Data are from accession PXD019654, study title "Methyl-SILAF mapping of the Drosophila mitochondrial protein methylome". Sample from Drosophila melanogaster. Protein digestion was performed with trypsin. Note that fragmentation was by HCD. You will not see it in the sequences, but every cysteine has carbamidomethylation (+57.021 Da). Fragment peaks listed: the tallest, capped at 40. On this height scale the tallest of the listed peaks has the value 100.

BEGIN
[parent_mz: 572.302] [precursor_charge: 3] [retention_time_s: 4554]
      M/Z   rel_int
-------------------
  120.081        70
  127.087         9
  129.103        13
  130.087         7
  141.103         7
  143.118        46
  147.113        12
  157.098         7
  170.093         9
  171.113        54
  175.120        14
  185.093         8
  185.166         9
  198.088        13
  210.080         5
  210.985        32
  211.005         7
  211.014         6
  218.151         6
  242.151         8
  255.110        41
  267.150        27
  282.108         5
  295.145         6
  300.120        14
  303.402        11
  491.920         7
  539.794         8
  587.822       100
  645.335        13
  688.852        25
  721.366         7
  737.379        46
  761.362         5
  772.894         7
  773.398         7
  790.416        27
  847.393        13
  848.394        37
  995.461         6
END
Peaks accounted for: a2 143.118, int PS-CO 157.098, b2 171.113, y1 175.120, int PS 185.093, b3 242.151, int PSD-H2O 282.108, int PSD 300.120, y13+++ 491.920, y10++ 587.822, y11++ 645.335, y12++ 688.852, y6 721.366, y13++ 737.379, y14++ 772.894, y14++ 13C 773.398
Likeliest peptide: GLAPSDPSLRPTYQGR (90%)
Monoisotopic mass: 1713.8798 Da; Share of listed intensity explained: 49%; Order not shown by the fragments: G1-L2, P7-R10, P11-G15